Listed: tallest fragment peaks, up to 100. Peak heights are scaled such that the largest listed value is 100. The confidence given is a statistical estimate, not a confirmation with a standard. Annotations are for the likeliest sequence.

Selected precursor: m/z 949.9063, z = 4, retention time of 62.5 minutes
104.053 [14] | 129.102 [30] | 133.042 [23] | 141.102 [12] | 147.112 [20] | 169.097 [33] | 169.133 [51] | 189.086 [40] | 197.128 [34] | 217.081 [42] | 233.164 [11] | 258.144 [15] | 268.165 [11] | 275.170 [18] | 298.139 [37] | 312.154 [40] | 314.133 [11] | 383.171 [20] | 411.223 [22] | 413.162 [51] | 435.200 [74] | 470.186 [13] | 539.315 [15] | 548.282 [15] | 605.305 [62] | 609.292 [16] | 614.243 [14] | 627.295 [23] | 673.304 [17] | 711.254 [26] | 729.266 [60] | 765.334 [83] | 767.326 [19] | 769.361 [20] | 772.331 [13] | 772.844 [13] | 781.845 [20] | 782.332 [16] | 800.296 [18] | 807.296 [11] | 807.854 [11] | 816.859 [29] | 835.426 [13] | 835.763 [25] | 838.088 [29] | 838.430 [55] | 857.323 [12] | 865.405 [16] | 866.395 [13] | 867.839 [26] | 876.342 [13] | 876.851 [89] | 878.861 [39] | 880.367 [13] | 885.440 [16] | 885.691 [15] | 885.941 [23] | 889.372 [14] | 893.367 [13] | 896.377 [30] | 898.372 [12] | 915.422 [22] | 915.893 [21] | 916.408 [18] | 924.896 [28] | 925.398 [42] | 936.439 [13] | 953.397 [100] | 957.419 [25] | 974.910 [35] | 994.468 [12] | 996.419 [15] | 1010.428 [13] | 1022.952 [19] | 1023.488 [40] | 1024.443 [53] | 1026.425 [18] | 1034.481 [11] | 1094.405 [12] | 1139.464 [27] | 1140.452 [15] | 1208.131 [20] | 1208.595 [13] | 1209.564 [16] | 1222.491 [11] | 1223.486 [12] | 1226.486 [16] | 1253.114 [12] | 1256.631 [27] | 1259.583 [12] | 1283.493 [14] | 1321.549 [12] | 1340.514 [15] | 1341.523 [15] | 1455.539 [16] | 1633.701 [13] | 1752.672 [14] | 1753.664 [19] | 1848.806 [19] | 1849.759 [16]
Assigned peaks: y1 = 147.112, y2 = 275.170, y3 = 435.200, y4 = 548.282, y5 = 605.305, y6 = 765.334, y6++ = 383.171, y7 = 896.377, y8 = 953.397, y9 = 1024.443, y10 = 1139.464, y11 = 1226.486, y17 = 1752.672, y17++ = 876.851, y19++ = 974.910, y20++ = 1010.428, b2 = 217.081, b3 = 314.133, b6 = 627.295, b16++ = 889.372, b17 = 1848.806, b17++ = 924.896, b19++ = 1022.952, y1-H2O = 129.102, y2-NH3 = 258.144, y17-H2O++ = 867.839, b6-H2O = 609.292, b8-NH3 = 835.426, b14-H2O++ = 772.331, b16-H2O++ = 880.367, b17-H2O++ = 915.893, a2 = 189.086, internal AP-CO = 141.102, internal AP = 169.097, internal PV-CO = 169.133, internal PV = 197.128, internal APV = 268.165, internal EAP = 298.139, internal PVD = 312.154, internal PVDV = 411.223, internal PAED = 413.162, internal PAEDG = 470.186, internal PVDVK = 539.315, immonium M = 104.053, immonium C(cam) = 133.042, b17++ isotope = 925.398, y17 isotope = 1753.664
Best candidate: SEPVDVKPFASC[Carbamidomethyl]EDSEAPVPAEDGGSDAGMC[Carbamidomethyl]GLC[Carbamidomethyl]QK
Confidence: 99%
Other contenders: none
PTMs: carbamidomethylation on C12, carbamidomethylation on C31 and carbamidomethylation on C34
Molecular formula: C155H242N42O61S4
Bonds covered: 17 of 35
Protein: PAS domain-containing serine/threonine-protein kinase (PASK, Q96RG2)
Location: 535-570
Neutral mass: 3795.596 Da
Residues the ladder does not order: S1-E2, V4-V6, K7-E16, P18-V19, P20-G25

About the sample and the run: The origin of the sample is Homo sapiens. Conditions of this sample: extract: whole proteome; method: triplex SILAC (light/medium/heavy), basic reversed-phase fractionation, Q Exactive; silac mix: light lenalidomide 1 uM, medium lenalidomide 10 uM, heavy DMSO; fraction: 14. Digestion: trypsin. Fragmentation type: HCD.